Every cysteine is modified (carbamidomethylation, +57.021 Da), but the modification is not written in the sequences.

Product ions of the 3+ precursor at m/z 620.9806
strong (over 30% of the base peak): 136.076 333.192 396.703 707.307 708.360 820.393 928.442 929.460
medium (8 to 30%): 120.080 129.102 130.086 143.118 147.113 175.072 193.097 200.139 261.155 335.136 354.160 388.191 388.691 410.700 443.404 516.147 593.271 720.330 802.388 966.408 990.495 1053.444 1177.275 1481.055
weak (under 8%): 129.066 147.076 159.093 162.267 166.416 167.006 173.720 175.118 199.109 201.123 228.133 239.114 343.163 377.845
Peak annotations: {"b8": 820.39, "y8": 928.44, "b7": 707.31, "imm(Y)": 136.08, "y6": 708.36, "y2": 261.16, "y1-H2O": 129.10, "b10": 990.50, "b8++": 410.70, "y1": 147.11, "b8-H2O": 802.39, "b6": 593.27, "int NI-CO": 200.14, "int YGN": 335.14, "y1-NH3": 130.09, "b7++": 354.16, "int NI": 228.13, "b2": 199.11}
Leading candidate: TPDHAANIIGYGNYINK
ID confidence: almost certain, 99%
Not ruled out: none in contention
Mods: none
Formula: C83H125N23O26
Precursor error: +1.8 ppm
Explained intensity: 61%
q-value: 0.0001
Species: Plasmodium falciparum
Observed mass: 1859.920 Da
Residues the ladder does not order: T1-P2, D3-A6, G12-I15

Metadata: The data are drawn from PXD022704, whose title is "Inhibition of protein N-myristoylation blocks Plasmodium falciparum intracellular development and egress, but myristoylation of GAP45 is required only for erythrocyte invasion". The sample material stems from Plasmodium falciparum 3D7. Sample conditions: strain: 3D7; material: schizont-stage parasites (saponin-lysed infected erythrocytes); treatment: vehicle (DMSO); time: 11 hours labelling, 34 to 45 hours post-invasion; medium: RPMI 1640 with Albumax II; extract: YnMyr-labelled proteins, neutravidin enriched. Cleaved with trypsin. MS instrument: Q Exactive.